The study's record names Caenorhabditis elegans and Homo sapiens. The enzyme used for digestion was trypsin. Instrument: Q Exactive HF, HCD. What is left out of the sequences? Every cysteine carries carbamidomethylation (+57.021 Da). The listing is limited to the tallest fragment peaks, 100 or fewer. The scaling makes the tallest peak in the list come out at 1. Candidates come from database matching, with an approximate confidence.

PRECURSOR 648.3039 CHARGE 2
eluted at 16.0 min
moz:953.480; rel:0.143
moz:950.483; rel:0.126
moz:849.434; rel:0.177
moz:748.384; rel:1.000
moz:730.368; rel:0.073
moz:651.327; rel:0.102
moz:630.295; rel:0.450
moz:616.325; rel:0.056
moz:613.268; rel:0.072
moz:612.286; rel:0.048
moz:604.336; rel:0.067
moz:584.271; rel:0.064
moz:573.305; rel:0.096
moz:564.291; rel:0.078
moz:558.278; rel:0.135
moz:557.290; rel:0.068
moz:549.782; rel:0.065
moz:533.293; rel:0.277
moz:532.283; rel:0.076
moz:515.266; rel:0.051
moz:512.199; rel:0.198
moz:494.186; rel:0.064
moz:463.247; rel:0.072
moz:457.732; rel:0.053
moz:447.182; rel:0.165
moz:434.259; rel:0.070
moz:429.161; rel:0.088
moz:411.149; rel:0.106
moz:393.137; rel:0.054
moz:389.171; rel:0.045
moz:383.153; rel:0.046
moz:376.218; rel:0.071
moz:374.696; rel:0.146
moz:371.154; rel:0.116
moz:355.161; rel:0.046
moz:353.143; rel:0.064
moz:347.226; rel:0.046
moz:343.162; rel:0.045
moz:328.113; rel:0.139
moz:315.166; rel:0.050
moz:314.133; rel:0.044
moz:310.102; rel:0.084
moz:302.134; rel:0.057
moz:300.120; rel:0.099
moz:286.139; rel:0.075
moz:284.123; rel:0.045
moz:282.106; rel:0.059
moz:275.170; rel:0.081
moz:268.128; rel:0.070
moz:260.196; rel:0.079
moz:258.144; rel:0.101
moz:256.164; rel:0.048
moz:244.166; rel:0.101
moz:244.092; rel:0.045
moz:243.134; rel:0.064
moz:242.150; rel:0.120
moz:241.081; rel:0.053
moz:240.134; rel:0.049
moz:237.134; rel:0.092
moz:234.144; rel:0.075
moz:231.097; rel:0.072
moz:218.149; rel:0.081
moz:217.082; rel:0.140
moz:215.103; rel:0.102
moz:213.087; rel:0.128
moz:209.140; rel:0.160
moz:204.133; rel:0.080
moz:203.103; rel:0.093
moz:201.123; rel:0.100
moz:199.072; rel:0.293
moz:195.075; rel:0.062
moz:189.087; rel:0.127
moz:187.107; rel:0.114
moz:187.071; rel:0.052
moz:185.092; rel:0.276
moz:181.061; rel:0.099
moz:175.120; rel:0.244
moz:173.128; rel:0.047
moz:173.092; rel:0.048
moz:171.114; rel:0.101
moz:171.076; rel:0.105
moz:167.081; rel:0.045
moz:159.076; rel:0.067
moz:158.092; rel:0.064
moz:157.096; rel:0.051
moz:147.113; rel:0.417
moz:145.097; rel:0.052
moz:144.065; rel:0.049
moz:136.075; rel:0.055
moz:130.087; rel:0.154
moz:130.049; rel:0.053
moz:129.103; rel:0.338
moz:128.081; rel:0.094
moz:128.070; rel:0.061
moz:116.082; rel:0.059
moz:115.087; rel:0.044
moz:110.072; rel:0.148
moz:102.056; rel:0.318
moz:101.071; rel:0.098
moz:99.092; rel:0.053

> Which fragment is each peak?
147.11 [y1 +K], 218.15 [y2 +A], 275.17 [y3 +G], 376.22 [y4 +T], 463.25 [y5 +S], 564.29 [y6 +T], 651.33 [y7 +S], 748.38 [y8 +P], 374.70 [y8^2+], 849.43 [y9 +T], 950.48 [y10 +T], 217.08 [b2 +ES], 129.10 [y1-H2O], 130.09 [y1-NH3], 201.12 [y2-NH3], 258.14 [y3-NH3], 730.37 [y8-H2O], 199.07 [b2-H2O], 328.11 [b3-H2O], 429.16 [b4-H2O], 102.06 [a1], 189.09 [a2], 268.13 [TPS-H2O internal], 286.14 [TPS internal]

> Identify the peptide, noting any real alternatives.
ESETTPSTSTGAK
Confidence: 0.99
Other contenders: nothing close

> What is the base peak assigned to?
Identity of m/z 748.384: y8 - the last 8 residues (PSTSTGAK), charge 1+.

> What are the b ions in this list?
b2.